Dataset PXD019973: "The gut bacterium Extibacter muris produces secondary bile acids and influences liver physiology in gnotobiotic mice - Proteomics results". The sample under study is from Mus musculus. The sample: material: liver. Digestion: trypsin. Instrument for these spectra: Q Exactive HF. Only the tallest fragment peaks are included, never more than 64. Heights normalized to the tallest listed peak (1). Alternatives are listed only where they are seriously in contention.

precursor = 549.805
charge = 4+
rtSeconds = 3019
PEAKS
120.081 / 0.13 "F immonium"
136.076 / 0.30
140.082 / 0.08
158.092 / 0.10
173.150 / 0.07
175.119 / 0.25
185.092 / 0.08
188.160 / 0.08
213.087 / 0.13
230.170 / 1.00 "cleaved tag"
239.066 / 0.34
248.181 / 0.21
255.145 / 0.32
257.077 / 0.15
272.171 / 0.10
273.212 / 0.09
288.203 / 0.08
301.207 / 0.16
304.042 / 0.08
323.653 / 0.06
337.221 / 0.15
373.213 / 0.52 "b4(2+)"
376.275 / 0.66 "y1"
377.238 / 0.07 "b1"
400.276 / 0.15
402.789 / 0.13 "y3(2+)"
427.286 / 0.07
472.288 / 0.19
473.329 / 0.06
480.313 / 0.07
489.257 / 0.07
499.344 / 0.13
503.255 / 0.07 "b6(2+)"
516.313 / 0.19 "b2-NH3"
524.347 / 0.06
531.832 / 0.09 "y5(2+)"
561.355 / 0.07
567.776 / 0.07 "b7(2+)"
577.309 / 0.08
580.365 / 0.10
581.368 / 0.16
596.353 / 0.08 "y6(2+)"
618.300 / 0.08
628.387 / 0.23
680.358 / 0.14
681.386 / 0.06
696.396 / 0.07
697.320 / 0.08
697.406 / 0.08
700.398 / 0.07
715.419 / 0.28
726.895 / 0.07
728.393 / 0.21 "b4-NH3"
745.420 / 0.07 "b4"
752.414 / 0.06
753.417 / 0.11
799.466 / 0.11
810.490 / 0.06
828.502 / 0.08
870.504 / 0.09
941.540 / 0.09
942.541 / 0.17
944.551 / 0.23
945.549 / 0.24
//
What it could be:
1) [+229.1629]-FRPDMEEEEAK[+229.1629]K[+229.1629], probability 99%
Elemental formula: C88[13C]12H161N20[15N]3O29S
Cleavages seen: 6 of 11
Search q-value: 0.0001
Protein match: Proteasome subunit beta type-7 (Psmb7, P70195)
Stretches of unproven order: R2-D4, M5-E6, A10-K11